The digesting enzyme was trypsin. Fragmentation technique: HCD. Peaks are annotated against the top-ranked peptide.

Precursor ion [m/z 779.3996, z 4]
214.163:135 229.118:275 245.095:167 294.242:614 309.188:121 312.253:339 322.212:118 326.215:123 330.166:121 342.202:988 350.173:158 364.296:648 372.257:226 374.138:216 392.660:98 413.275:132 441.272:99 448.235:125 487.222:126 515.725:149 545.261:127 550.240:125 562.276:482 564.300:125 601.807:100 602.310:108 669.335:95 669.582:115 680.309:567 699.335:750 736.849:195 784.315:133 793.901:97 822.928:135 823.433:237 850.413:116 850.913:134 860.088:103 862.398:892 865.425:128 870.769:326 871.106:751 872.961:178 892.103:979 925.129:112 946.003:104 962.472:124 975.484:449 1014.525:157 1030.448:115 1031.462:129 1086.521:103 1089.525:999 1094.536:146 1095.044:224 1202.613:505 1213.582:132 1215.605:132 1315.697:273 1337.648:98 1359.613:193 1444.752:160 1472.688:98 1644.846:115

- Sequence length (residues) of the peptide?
  It has 25 residues.

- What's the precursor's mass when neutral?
  The value is 3113.569 Da, the product of (m/z − 1.00728) and 4.

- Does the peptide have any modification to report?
  Reportable modification: yes; oxidation on M6, carbamidomethylation on C9 and carbamidomethylation on C23.

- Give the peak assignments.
  229.118 (internal-VE), 245.095 (internal-PM(+15.99)), 330.166 (internal-SLE), 342.202 (b3), 350.173 (y5²⁺), 374.138 (internal-PM(+15.99)E), 413.275 (a4), 441.272 (b4), 448.235 (y3), 487.222 (internal-PM(+15.99)EL), 545.261 (y8²⁺), 562.276 (y4), 601.807 (y9²⁺), 602.310 (y9²⁺ isotope), 699.335 (y5), 784.315 (internal-PM(+15.99)ELC(+57.02)H), 822.928 (y13²⁺), 823.433 (y13²⁺ isotope), 862.398 (y6), 892.103 (y21³⁺), 925.129 (y22³⁺), 946.003 (y15²⁺), 975.484 (y7), 1014.525 (y16²⁺), 1089.525 (y8), 1094.536 (y17²⁺), 1095.044 (y17²⁺ isotope), 1202.613 (y9), 1215.605 (y19²⁺), 1315.697 (y10), 1337.648 (y21²⁺), 1444.752 (y11), 1644.846 (y13)

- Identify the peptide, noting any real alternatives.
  {"LVEVPM(+15.99)ELC(+57.02)HFVSLEILNLYHNC(+57.02)IR": "99%"}

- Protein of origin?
  Leucine-rich repeat and calponin homology domain-containing protein 1 (LRCH1, Q9Y2L9), residues 109 to 133.

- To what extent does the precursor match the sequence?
  theoretical_mz=779.3948; error=+6.2 ppm.

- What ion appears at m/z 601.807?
  At m/z 601.807 the ion is y9²⁺, which denotes the last 9 residues (LNLYHNCIR), charge 2+.